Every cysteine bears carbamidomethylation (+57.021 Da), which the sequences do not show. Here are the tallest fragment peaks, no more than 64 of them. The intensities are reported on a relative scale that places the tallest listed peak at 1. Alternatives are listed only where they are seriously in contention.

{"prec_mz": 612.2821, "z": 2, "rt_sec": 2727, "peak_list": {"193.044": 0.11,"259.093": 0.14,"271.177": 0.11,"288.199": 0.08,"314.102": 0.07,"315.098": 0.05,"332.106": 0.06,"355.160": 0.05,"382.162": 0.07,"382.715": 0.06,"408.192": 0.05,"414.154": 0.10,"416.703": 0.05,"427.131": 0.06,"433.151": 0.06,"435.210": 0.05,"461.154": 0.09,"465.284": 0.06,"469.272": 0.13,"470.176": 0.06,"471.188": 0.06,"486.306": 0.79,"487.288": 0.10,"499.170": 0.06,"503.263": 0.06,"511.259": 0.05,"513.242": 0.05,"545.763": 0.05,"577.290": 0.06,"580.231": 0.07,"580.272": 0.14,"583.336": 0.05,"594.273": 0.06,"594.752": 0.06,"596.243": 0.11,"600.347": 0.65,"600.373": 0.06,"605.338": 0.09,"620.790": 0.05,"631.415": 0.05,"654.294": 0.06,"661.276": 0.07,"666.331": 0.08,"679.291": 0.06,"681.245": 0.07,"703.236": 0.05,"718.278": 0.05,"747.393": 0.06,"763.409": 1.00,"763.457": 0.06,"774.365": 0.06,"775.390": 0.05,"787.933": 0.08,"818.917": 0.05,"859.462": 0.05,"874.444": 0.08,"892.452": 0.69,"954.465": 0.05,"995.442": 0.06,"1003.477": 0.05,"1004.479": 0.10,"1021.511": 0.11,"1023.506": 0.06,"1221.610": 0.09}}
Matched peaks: 288.20 (y2 +LR), 486.31 (y4 +PT), 600.35 (y5 +N), 763.41 (y6 +Y), 892.45 (y7 +E), 1021.51 (y8 +E), 511.26 (y8^2), 332.11 (b3 +DSE), 461.15 (b4 +E), 271.18 (y2-NH3), 469.27 (y4-NH3), 874.44 (y7-H2O), 1003.48 (y8-H2O), 1004.48 (y8-NH3), 545.76 (y9-H2O^2), 314.10 (b3-H2O), 259.09 (int(EE))
Ranked matches:
1) DSEEYNPTLR (prob. 99%)
PTMs: none
Chemical formula: C51H78N14O21
Calculated monoisotopic mass: 1222.5466 Da
Precursor error: +2.5 ppm
Bonds covered: 6 of 9
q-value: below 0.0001
Source protein: AP-1 complex subunit beta-1 (apl2, O43079)
Residues: 98-107
Protein's organism: Schizosaccharomyces pombe

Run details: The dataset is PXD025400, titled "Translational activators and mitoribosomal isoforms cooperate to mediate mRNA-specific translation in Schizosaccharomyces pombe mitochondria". Species sampled: Schizosaccharomyces pombe 927. Protein digestion was performed with trypsin. The mass spectrometer was timsTOF Pro.